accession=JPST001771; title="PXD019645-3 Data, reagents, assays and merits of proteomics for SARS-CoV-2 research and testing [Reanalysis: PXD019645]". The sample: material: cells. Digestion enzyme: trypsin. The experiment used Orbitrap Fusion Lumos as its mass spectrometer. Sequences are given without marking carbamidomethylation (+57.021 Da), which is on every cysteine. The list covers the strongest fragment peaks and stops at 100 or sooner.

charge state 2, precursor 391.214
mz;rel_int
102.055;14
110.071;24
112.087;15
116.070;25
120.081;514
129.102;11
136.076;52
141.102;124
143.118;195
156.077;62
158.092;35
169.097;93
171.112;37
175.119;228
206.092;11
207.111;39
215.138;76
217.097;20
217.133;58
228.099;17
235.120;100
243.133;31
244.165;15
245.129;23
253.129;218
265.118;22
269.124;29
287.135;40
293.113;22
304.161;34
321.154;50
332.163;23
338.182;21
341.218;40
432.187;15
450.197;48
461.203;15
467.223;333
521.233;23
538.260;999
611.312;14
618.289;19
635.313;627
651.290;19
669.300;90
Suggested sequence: LEAHSPK
Certainty: 0.30
Peaks accounted for: 102.055 = immonium E; 110.071 = immonium H; 129.102 = y1-18; 215.138 = a2; 243.133 = b2; 244.165 = y2; 538.260 = b5; 635.313 = b6